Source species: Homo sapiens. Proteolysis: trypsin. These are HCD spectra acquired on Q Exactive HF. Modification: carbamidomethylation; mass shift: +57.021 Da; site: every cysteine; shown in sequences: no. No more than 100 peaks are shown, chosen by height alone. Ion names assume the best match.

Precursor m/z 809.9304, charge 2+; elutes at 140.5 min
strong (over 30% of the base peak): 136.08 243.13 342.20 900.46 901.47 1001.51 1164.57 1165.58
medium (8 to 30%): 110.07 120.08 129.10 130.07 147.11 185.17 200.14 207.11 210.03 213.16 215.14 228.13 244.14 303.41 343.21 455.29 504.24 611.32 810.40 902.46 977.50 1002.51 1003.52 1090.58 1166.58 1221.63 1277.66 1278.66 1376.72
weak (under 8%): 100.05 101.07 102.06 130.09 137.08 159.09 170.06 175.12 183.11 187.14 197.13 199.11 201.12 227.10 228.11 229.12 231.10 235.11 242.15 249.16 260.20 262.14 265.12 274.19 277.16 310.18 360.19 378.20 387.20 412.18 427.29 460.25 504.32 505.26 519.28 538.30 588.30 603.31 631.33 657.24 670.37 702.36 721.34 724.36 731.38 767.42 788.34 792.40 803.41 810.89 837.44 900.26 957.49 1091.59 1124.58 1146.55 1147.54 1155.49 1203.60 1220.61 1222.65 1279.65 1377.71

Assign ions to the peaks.
102.06 = immonium E; 136.08 = immonium Y; 137.08 = immonium Y M+1; 185.17 = int. VL-28; 199.11 = int. TP; 201.12 = int. EV-28; 213.16 = int. VL; 215.14 = a2; 229.12 = int. EV; 231.10 = y2; 243.13 = b2; 244.14 = b2 M+1; 249.16 = int. LY-28; 265.12 = int. YT; 277.16 = int. LY; 342.20 = b3; 343.21 = b3 M+1; 360.19 = int. LYT-18; 378.20 = int. LYT; 387.20 = y3; 427.29 = a4; 455.29 = b4; 631.33 = y5; 670.37 = int. PTAMIR; 702.36 = y6; 803.41 = y7; 900.46 = y8; 901.47 = y8 M+1; 1001.51 = y9; 1002.51 = y9 M+1; 1003.52 = y9 M+2; 1164.57 = y10; 1165.58 = y10 M+1; 1166.58 = y10 M+2; 1277.66 = y11; 1278.66 = y11 M+1; 1376.72 = y12

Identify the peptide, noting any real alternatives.
IEVLYTPTAMIRPD, 0.99